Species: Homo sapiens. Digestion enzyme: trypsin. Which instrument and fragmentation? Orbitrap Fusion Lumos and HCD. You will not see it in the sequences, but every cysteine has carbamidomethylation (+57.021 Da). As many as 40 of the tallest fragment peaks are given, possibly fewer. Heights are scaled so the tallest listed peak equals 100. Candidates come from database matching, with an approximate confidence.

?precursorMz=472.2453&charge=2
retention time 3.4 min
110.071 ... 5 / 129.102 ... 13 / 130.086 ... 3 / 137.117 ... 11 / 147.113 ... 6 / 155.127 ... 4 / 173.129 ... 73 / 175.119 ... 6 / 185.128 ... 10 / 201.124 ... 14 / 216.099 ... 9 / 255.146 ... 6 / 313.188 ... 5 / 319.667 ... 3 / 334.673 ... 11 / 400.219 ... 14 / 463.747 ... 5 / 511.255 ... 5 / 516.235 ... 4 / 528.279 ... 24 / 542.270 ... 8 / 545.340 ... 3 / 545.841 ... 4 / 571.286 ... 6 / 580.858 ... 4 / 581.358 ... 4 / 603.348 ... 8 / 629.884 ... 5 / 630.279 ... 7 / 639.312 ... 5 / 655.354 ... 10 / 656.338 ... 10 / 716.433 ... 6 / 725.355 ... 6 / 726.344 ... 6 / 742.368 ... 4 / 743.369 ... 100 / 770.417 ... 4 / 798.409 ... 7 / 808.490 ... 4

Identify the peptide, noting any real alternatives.
SISQQSGAR(+10) 99%

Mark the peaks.
743.37 (y(7)) | 173.13 (a(2)) | 528.28 (y(5)) | 400.22 (y(4)) | 201.12 (b(2)) | 656.34 (y(6)) | 185.13 (y(1)) | 216.10 (int SQ) | 726.34 (y(7)-17) | 725.36 (y(7)-18) | 639.31 (y(6)-17) | 313.19 (y(3)) | 511.26 (y(5)-17) | 319.67 (y(6)-18^2+)

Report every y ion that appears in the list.
y1, y3, y4, y5, y6 and y7.

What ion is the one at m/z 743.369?
Peak at m/z 743.369, assigned y(7): the last 7 residues (SQQSGAR), charge 1+.

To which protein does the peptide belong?
Far upstream element-binding protein 1 (FUBP1, Q96AE4), residues 401 to 409.

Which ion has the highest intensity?
m/z 743.369 is labelled y(7), which refers to the last 7 residues (SQQSGAR), charge 1+.